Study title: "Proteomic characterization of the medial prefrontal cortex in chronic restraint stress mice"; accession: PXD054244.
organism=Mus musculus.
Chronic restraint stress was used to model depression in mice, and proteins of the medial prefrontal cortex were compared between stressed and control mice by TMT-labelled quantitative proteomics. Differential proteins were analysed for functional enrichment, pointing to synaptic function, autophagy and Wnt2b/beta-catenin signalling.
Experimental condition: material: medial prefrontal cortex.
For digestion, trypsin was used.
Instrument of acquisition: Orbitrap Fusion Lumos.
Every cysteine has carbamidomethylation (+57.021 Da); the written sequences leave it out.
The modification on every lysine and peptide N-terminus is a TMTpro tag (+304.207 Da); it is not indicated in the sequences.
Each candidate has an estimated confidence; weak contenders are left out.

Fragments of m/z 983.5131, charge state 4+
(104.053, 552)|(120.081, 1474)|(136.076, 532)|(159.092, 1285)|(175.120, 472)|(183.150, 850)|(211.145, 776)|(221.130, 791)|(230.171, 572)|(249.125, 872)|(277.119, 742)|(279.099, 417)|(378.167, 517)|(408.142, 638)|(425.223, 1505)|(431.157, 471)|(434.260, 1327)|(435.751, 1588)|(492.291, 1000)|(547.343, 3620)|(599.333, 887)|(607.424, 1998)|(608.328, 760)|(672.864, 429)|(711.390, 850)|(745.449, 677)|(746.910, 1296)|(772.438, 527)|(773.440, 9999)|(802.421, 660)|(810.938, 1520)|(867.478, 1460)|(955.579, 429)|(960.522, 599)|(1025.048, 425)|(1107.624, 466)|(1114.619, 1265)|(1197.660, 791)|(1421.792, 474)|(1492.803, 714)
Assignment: ELPEPLMTFELYDEWIQASNIQEQDKR, 0.99
Formula: C164[13C]14H274N38[15N]4O55S
Monoisotopic mass: 3930.0007 Da
Precursor mass error: +5.8 ppm
Bond coverage: 12 of 26
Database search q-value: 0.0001
Taxon: Mus musculus
Measured neutral mass: 3930.023 Da
Residues whose order the peaks leave open: P3-E4, P5-M7, T8-D13, S19-D25
Ion assignments:
(104.053, 552) "imm(M)"|(120.081, 1474) "imm(F)"|(136.076, 532) "imm(Y)"|(159.092, 1285) "imm(W)"|(175.120, 472) "y1"|(183.150, 850) "LP-CO internal"|(211.145, 776) "LP internal"|(221.130, 791) "TF-CO internal"|(230.171, 572) "none"|(249.125, 872) "TF internal"|(277.119, 742) "FE internal"|(279.099, 417) "YD internal"|(378.167, 517) "TFE internal"|(408.142, 638) "YDE internal"|(425.223, 1505) "none"|(431.157, 471) "DEW internal"|(434.260, 1327) "b1"|(435.751, 1588) "none"|(492.291, 1000) "none"|(547.343, 3620) "b2"|(599.333, 887) "none"|(607.424, 1998) "y2"|(608.328, 760) "none"|(672.864, 429) "none"|(711.390, 850) "y9++"|(745.449, 677) "a4"|(746.910, 1296) "y10++"|(772.438, 527) "none"|(773.440, 9999) "b4"|(802.421, 660) "y11-NH3++"|(810.938, 1520) "y11++"|(867.478, 1460) "y12++"|(955.579, 429) "none"|(960.522, 599) "y13++"|(1025.048, 425) "y14++"|(1107.624, 466) "none"|(1114.619, 1265) "b7"|(1197.660, 791) "b8-H2O"|(1421.792, 474) "none"|(1492.803, 714) "y10"